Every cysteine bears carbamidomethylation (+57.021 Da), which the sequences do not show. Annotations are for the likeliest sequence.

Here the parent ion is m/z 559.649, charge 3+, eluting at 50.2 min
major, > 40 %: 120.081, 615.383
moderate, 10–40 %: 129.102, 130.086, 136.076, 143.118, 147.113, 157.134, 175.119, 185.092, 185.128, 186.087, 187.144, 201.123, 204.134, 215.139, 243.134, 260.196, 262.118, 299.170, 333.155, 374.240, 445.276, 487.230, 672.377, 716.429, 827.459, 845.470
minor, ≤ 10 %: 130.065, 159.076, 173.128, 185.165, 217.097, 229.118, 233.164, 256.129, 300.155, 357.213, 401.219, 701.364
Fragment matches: 147.113 y1 +K, 260.196 y2 +I, 374.240 y3 +N, 445.276 y4 +A, 615.383 y6 +GL, 716.429 y7 +T, 845.470 y8 +E, 262.118 b2 +FN, 333.155 b3 +A, 129.102 y1-H2O, 130.086 y1-NH3, 357.213 y3-NH3, 827.459 y8-H2O, 701.364 b7-H2O, 157.134 internal AL-CO, 159.076 internal TG, 185.128 internal AL, 186.087 internal NA, 187.144 internal LT-CO, 215.139 internal LT, 243.134 internal IE, 299.170 internal NAL, 120.081 F immonium
Sequence: FNALTTAIETGLANIK, very high, 99%
Modified residues: none | Monoisotopic mass: 1675.9145 Da | Bonds covered: 9 of 15 | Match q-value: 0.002 | Observed mass: 1675.925 Da

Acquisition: Enzyme: trypsin. Measured on Q Exactive (HCD).